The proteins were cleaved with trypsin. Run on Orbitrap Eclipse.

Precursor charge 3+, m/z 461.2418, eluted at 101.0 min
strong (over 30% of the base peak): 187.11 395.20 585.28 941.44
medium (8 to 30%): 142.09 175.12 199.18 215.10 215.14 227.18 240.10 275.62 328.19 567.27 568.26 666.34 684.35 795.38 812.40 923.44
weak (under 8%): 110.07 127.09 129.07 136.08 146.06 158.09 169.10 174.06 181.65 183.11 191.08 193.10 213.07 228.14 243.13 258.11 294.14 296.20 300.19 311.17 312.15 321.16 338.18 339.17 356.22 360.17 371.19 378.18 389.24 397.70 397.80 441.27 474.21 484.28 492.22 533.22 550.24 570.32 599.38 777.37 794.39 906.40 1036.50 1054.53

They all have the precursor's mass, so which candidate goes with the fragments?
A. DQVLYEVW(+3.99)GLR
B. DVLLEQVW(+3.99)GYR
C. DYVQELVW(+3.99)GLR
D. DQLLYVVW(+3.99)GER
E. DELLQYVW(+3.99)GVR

B. Matched b and y ions per candidate: 1 for A, 12 for B, 1 for C, 1 for D and 1 for E.

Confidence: high, 90%
Fragment ions:
187.11 → a(2)+
585.28 → y(4)+
941.44 → y(7)+
395.20 → y(3)+
199.18 → int(LL-CO)
812.40 → y(6)+
684.35 → y(5)+
328.19 → b(3)+
215.10 → b(2)+
568.26 → y(4)-NH3+
567.27 → y(4)-H2O+
175.12 → y(1)+
227.18 → int(LL)
240.10 → int(EQ-H2O)
923.44 → y(7)-H2O+
215.14 → int(LE-CO)
795.38 → y(6)-NH3+
1054.53 → y(8)+
243.13 → int(LE)
338.18 → y(2)+
441.27 → b(4)+
371.19 → int(LEQ)
258.11 → int(EQ)
136.08 → imm Y
570.32 → b(5)+
356.22 → int(LLE)
484.28 → int(LLEQ)
158.09 → y(1)-NH3+
321.16 → y(2)-NH3+
228.14 → int(QV)
378.18 → y(3)-NH3+
300.19 → a(3)+